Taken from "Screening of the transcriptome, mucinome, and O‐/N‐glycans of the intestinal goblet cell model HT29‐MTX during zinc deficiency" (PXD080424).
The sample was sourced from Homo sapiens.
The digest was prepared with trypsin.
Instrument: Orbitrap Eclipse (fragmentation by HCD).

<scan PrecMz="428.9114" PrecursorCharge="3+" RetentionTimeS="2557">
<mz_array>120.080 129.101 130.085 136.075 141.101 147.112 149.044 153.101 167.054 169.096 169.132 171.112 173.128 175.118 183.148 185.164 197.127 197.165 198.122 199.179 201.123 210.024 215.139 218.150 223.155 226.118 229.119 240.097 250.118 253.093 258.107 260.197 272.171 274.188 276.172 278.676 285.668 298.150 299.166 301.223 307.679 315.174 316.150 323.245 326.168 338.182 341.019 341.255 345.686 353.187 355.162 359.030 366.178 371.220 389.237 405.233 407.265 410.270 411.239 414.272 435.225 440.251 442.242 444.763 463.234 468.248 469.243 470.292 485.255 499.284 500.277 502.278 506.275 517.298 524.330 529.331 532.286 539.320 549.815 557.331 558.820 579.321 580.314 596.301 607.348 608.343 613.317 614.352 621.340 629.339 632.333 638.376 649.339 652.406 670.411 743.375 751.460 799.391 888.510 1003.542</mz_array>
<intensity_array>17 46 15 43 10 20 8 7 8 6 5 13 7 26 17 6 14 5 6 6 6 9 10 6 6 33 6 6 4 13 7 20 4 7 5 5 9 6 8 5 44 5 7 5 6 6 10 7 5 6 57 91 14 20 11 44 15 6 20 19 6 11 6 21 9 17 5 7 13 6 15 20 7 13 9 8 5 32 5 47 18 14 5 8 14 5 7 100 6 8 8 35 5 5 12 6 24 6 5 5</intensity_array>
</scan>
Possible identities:
#1 APLDHINLHVR, 99%
Mods: none | Elemental formula: C57H93N19O15 | Precursor mass error: +2.0 ppm | Order not shown by the fragments: none
Assignments: {"141.101": "a2", "169.096": "b2", "175.118": "y1", "274.188": "y2", "315.174": "b6-H2O++", "405.233": "y10+++", "411.239": "y3", "444.763": "y7++", "502.278": "y8++", "506.275": "b9++", "524.330": "y4", "549.815": "y9-H2O++", "558.820": "y9++", "607.348": "y10++", "621.340": "y5-NH3", "629.339": "b6-H2O", "638.376": "y5", "743.375": "b7-H2O", "751.460": "y6", "888.510": "y7", "1003.542": "y8"}
Apparently also in the isolation window: KLVESLPQEIK (3+), giving y1 147.112, y2 260.197, b3 341.255, y4 517.298, b5 557.331, y5 614.352, b6 670.411